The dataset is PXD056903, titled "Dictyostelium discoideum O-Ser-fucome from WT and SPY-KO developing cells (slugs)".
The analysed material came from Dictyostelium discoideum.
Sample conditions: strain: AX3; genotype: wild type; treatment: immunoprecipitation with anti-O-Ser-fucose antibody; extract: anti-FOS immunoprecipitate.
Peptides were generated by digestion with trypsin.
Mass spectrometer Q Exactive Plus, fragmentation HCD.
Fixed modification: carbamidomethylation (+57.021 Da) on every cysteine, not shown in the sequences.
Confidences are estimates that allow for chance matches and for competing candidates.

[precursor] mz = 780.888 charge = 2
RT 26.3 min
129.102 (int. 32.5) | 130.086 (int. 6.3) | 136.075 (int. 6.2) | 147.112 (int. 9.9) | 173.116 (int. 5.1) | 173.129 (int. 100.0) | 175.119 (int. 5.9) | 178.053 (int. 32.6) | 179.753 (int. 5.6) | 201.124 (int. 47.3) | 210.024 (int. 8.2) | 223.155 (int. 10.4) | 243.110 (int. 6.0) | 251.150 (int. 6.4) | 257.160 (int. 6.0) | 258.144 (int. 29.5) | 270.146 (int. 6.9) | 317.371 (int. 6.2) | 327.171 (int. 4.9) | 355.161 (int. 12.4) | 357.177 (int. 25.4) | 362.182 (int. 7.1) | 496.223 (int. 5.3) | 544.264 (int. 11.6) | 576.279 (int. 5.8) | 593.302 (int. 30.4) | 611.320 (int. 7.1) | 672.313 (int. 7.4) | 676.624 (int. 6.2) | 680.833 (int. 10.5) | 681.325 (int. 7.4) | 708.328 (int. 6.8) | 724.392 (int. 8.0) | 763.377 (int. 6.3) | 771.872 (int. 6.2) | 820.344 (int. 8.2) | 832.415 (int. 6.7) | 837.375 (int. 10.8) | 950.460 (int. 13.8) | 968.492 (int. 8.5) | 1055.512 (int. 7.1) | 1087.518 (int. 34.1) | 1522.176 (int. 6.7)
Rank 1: TVSSVHLEDGFNQK (confident, 99%)
Modifications: none
Calculated mass: 1559.7580 Da
Matched intensity: 75%
Cleavages seen: 7 of 13
From protein: FNIP repeat-containing protein (DDB_G0283195, Q1ZXF9)
Taxon: Dictyostelium discoideum
Observed mass: 1559.761 Da
Fragment assignments:
y1	147.11
y5	593.30
y6	708.33
y7	837.38
y8	950.46
y9	1087.52
y9++	544.26
y12++	680.83
b2	201.12
b6	611.32
b7	724.39
y1-H2O	129.10
y1-NH3	130.09
y2-H2O	257.16
y2-NH3	258.14
y5-NH3	576.28
y7-NH3	820.34
y12-NH3++	672.31
b3-H2O	270.15
b4-H2O	357.18
a2	173.13
precursor-H2O++	771.87
internal HL-CO	223.16
internal NQ	243.11
internal HL	251.15